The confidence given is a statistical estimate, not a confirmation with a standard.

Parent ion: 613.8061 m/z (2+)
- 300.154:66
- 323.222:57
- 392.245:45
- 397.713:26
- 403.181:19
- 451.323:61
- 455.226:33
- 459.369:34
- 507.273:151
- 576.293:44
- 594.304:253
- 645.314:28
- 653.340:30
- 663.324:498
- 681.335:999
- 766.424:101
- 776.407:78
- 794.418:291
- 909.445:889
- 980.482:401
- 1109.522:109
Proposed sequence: [TMTpro]-SDSSLDAEV (confidence 0.99)
Mods: a TMTpro tag on the N-terminus | Chemical formula: C44[13C]7H84N10[15N]2O22 | Calculated monoisotopic mass: 1225.5999 Da | Matched intensity: 94% | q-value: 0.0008 | Source protein: Ladinin-1 (LAD1, O00515) | Residues: 509-517 | Precursor neutral mass: 1225.598 Da
Fragment matches:
- 300.154:66 y(3)-H2O+
- 323.222:57 n/a
- 392.245:45 b(1)+
- 397.713:26 n/a
- 403.181:19 int(DSSL)
- 451.323:61 n/a
- 455.226:33 n/a
- 459.369:34 n/a
- 507.273:151 b(2)+
- 576.293:44 b(3)-H2O+
- 594.304:253 b(3)+
- 645.314:28 n/a
- 653.340:30 a(4)+
- 663.324:498 b(4)-H2O+
- 681.335:999 b(4)+
- 766.424:101 a(5)+
- 776.407:78 b(5)-H2O+
- 794.418:291 b(5)+
- 909.445:889 b(6)+
- 980.482:401 b(7)+
- 1109.522:109 b(8)+

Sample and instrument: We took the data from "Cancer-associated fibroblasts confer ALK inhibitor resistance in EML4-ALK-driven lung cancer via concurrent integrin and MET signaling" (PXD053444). Origin (species): Homo sapiens. Sample details: run type: fraction series; extract: whole proteome (no phospho-enrichment); tmt channels: vehicle (DMSO) or ALK inhibitor (AL1), monoculture or coculture with fibroblasts, 4 replicates each; fraction: 19. For digestion, trypsin was used. Spectrometer: Q Exactive.